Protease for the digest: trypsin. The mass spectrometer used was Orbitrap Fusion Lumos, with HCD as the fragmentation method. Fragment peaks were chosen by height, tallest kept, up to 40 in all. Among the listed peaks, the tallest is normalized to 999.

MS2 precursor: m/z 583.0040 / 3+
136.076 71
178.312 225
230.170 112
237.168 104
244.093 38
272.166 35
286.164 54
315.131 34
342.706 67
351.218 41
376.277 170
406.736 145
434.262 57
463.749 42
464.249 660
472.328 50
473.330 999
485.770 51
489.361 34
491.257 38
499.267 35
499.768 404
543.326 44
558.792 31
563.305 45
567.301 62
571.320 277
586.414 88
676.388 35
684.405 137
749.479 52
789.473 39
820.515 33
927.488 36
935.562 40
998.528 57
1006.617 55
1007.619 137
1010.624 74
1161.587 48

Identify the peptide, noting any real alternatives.
[TMT6plex]-FGHIQDAYIPK[TMT6plex] (confidence 99%)

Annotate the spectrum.
376.28 [y1], 473.33 [y2], 237.17 [y2^2], 586.41 [y3], 749.48 [y4], 820.52 [y5], 434.26 [b2], 571.32 [b3], 286.16 [b3^2], 684.41 [b4], 342.71 [b4^2], 406.74 [b5^2], 927.49 [b6], 464.25 [b6^2], 998.53 [b7], 499.77 [b7^2], 1161.59 [b8], 491.26 [b7-NH3^2], 543.33 [a3], 244.09 [int QD], 315.13 [int QDA], 136.08 [Imm-Y], 230.17 [cleaved tag]

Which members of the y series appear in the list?
y1, y2, y3, y4 and y5.

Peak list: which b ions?
b2, b3, b4, b5, b6, b7 and b8.

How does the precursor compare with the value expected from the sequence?
The mass error is +1.8 ppm, as the calculated m/z is 583.0030.

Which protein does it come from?
(thale cress) hypothetical protein (AT9943_LOCUS17721, A0A7G2F3V0), residues 290 to 300 (shared; other genes: 3).